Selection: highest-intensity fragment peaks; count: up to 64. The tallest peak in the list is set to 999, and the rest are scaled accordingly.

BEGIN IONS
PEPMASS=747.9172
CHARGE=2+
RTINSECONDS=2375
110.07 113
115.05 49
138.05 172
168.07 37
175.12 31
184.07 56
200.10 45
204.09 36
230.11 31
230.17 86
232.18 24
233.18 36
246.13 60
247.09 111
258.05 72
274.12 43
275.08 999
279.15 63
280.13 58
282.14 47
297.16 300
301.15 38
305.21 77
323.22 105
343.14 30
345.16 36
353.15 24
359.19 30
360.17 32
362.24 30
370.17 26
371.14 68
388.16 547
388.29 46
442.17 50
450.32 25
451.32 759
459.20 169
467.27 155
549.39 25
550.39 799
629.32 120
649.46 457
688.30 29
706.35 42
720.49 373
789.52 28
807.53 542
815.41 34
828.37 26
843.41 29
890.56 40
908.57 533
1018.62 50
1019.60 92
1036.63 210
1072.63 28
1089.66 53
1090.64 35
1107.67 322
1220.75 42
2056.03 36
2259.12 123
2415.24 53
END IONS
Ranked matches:
1. NC(cam)IAQTSAVVK(tmtpro) (confidence 0.99)
Modified residues: carbamidomethylation on C2 and a TMTpro tag on K11
Precursor error: +0.1 ppm
Matched intensity: 77%
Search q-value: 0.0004
Order not fixed by the main ion series: N1-C2
Identified fragments: internal AQ = 200.10 | internal QT = 230.11 | internal C(cam)I-CO = 246.13 | a2 = 247.09 | b2-NH3 = 258.05 | internal C(cam)I = 274.12 | b2 = 275.08 | internal AQT = 301.15 | tag ion = 305.21 | internal C(cam)IA = 345.16 | internal TSAV = 359.19 | a3 = 360.17 | b3-NH3 = 371.14 | b3 = 388.16 | b4-NH3 = 442.17 | y1 = 451.32 | b4 = 459.20 | y2 = 550.39 | y3 = 649.46 | b6 = 688.30 | y4 = 720.49 | y5-H2O = 789.52 | y5 = 807.53 | b8-H2O = 828.37 | y6-H2O = 890.56 | y6 = 908.57 | y7-H2O = 1018.62 | y7-NH3 = 1019.60 | y7 = 1036.63 | y8-H2O = 1089.66 | y8-NH3 = 1090.64 | y8 = 1107.67 | y9 = 1220.75

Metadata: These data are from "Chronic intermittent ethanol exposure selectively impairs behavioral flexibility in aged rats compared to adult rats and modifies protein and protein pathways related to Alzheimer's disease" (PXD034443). The sample material stems from Rattus norvegicus. Sample details: material: hippocampus; time: young adult (8 weeks old at start); tmt mix: ethanol gavage and water gavage rats; fraction: 19. Digestion enzyme: trypsin. The measurements were made on Q Exactive HF.